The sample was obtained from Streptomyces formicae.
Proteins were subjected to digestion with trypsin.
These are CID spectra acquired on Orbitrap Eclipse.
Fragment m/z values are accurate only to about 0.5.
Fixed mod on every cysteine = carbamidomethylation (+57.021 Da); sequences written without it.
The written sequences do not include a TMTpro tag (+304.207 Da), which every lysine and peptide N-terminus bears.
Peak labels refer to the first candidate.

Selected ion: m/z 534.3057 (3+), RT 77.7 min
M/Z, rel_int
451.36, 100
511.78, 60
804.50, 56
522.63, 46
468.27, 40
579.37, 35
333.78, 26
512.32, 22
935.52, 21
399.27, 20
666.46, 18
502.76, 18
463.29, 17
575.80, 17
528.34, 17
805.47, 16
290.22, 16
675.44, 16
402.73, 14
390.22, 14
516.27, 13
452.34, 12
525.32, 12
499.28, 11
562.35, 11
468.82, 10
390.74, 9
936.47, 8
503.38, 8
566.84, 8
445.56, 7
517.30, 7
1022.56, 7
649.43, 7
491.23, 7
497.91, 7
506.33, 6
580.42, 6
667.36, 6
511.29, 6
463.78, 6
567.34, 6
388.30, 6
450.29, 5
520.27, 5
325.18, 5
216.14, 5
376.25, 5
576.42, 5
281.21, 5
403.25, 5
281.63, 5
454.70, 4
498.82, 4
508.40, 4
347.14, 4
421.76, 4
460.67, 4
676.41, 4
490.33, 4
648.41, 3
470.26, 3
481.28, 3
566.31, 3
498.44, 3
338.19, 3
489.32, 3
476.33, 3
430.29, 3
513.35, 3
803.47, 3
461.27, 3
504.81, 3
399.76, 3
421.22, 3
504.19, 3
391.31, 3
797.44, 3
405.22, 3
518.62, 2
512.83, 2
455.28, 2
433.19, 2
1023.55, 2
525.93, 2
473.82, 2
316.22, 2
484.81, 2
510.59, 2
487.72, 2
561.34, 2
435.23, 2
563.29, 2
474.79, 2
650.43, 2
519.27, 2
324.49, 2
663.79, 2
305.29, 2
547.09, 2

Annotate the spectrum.
451.36 y1; 579.37 y2; 290.22 y2 2+; 666.46 y3; 333.78 y3 2+; 797.44 y4; 399.27 y4 2+; 463.78 y5 2+; 520.27 y6 2+; 491.23 b1; 562.35 b2; 675.44 b3; 804.50 b4; 402.73 b4 2+; 935.52 b5; 468.27 b5 2+; 1022.56 b6; 511.78 b6 2+; 575.80 b7 2+; 561.34 y2-H2O; 648.41 y3-H2O; 649.43 y3-NH3; 390.22 y4-H2O 2+; 502.76 b6-H2O 2+; 463.29 a1; 528.34 p-H2O 3+; 452.34 y1 M+1; 563.29 b2 M+1; 580.42 y2 M+1; 650.43 y3-NH3 M+1; 667.36 y3 M+1; 676.41 b3 M+1; 805.47 b4 M+1; 936.47 b5 M+1; 1023.55 b6 M+1

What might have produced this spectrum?
1. WALEMSQK	0.99

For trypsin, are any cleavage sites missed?
No.

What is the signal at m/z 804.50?
m/z 804.50 is due to b4, that is, the first 4 residues (WALE), charge 1+.